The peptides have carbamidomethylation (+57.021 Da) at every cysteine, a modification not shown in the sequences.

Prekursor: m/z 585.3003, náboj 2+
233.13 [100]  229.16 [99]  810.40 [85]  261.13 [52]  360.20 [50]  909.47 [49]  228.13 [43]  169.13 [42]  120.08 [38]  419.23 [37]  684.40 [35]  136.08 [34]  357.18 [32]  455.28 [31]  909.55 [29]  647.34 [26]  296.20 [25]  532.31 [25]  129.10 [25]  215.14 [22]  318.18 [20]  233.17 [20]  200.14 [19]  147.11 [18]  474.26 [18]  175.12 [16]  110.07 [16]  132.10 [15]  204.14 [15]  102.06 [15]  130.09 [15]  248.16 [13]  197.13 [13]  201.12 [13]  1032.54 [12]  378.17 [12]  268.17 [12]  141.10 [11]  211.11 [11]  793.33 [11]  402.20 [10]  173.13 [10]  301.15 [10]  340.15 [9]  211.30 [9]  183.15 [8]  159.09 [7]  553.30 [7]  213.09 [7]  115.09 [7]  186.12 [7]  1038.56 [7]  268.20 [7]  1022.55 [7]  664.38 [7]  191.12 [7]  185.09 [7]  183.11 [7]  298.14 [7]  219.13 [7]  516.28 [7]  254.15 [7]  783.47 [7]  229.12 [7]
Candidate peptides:
#1 M[Oxidation]LVYDITNGK (high, 99%)
Modifications: oxidation on M1
Chemical formula: C51H84N12O17S
Mass error: +5.3 ppm
Explained intensity: 50%
Bonds covered: 9 of 9
Species: Homo sapiens
Measured neutral mass: 1168.586 Da
Annotation: y1+ = 147.11 | y2+ = 204.14 | y3+ = 318.18 | y4+ = 419.23 | y5+ = 532.31 | y6+ = 647.34 | y7+ = 810.40 | y8+ = 909.47 | y9+ = 1022.55 | b2+ = 261.13 | b3+ = 360.20 | y1-H2O+ = 129.10 | y1-NH3+ = 130.09 | y2-H2O+ = 186.12 | y3-NH3+ = 301.15 | y4-NH3+ = 402.20 | b2-CH4SO+ = 197.13 | b3-CH4SO+ = 296.20 | a2+ = 233.13 | parent-CH4SO++ = 553.30 | internal-DI-CO = 201.12 | internal-IT = 215.14 | internal-DI = 229.12 | internal-VYD = 378.17 | Imm-Y = 136.08

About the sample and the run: Organism(s): Homo sapiens. The sample: material: stimulated saliva; extract: LysC and trypsin digest; method: nano-LC C18 reversed phase, Q Exactive HF, top12 DDA HCD. The method of fragmentation was HCD.